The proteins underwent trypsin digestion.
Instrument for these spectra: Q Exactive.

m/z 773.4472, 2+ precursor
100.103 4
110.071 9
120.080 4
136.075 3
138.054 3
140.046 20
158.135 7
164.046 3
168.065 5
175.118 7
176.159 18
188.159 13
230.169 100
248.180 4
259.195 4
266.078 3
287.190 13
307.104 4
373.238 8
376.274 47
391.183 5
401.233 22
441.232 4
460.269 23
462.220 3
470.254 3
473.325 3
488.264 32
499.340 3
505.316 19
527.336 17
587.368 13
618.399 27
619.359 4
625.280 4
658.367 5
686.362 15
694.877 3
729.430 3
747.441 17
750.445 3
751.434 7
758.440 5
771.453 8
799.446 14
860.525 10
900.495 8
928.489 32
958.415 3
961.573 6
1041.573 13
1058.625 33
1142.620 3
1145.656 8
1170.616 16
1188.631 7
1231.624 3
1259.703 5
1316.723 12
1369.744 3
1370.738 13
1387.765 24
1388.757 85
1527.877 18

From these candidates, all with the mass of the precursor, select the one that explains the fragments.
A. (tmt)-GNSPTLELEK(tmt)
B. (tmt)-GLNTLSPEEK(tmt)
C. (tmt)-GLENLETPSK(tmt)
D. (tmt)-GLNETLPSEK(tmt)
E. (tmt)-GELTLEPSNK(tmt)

Candidate A, (tmt)-GNSPTLELEK(tmt). b and y ions that find a matching peak: 17 for A, 6 for B, 4 for C, 6 for D and 4 for E.

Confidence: 0.99
Annotated peaks: whole tag at 230.169 | a1 at 259.195 | b1 at 287.190 | a2 at 373.238 | y1 at 376.274 | b2 at 401.233 | int(PTLE) at 441.232 | a3 at 460.269 | b3-H2O at 470.254 | b3 at 488.264 | y2 at 505.316 | y3 at 618.399 | a5 at 658.367 | b5 at 686.362 | y4-H2O at 729.430 | y4 at 747.441 | a6 at 771.453 | b6 at 799.446 | y5 at 860.525 | a7 at 900.495 | b7 at 928.489 | y6 at 961.573 | b8 at 1041.573 | y7 at 1058.625 | a9 at 1142.620 | y8 at 1145.656 | b9 at 1170.616 | y9 at 1259.703